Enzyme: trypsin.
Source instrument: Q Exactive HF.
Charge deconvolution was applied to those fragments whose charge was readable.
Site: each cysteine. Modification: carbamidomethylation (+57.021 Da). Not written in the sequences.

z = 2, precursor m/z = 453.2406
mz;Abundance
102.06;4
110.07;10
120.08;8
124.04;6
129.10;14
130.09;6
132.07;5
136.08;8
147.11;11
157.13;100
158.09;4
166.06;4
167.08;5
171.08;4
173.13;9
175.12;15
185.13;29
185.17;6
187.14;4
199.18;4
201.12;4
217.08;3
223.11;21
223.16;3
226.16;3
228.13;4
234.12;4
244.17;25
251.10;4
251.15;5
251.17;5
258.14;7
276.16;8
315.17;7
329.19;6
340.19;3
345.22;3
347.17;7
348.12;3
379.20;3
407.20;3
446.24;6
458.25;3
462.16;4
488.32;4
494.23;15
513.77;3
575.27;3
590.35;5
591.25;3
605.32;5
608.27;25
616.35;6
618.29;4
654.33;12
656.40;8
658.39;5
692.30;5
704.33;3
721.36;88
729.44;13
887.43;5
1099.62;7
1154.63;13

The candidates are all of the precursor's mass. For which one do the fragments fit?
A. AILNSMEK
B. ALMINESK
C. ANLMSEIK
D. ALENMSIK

Candidate A, AILNSMEK. b and y ion matches: 7 for A, 3 for B, 1 for C and 3 for D.

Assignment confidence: 0.99
Ion assignments: imm. E (102.06); y1-H2O (129.10); y1-NH3 (130.09); y1 (147.11); a2 (157.13); b2 (185.13); int LN (228.13); y2-H2O (258.14); y2 (276.16); int LNS (315.17); int SME (348.12); y3 (407.20); int NSME (462.16); y4 (494.23); y5-NH3 (591.25); y5 (608.27); y6-NH3 (704.33); y6 (721.36)